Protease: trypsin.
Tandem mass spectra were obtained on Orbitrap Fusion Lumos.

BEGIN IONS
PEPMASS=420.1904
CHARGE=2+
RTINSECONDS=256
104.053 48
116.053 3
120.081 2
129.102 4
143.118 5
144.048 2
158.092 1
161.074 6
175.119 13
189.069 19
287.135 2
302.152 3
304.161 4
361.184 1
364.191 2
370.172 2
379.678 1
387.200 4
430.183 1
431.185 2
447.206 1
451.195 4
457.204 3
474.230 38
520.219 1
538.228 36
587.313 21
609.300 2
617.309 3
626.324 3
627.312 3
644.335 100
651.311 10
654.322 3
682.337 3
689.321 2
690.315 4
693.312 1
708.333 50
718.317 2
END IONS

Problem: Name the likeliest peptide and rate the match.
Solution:
- MGLSM[+15.9949]ER (very strong)

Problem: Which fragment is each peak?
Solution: 175.12 y1; 304.16 y2; 451.20 y3; 538.23 y4; 651.31 y5; 708.33 y6; 189.07 b2; 302.15 b3; 158.09 y1-NH3; 287.14 y2-NH3; 387.20 y3-CH4SO; 474.23 y4-CH4SO; 520.22 y4-H2O; 587.31 y5-CH4SO; 644.34 y6-CH4SO; 161.07 a2; 104.05 Imm-M

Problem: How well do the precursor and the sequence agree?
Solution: The mass error is -1.7 ppm, as the calculated m/z is 420.1911.

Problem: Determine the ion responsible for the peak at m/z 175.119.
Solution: Peak m/z 175.119 -> y1: the last residue (R), charge 1+.

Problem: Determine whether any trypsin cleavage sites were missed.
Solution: None.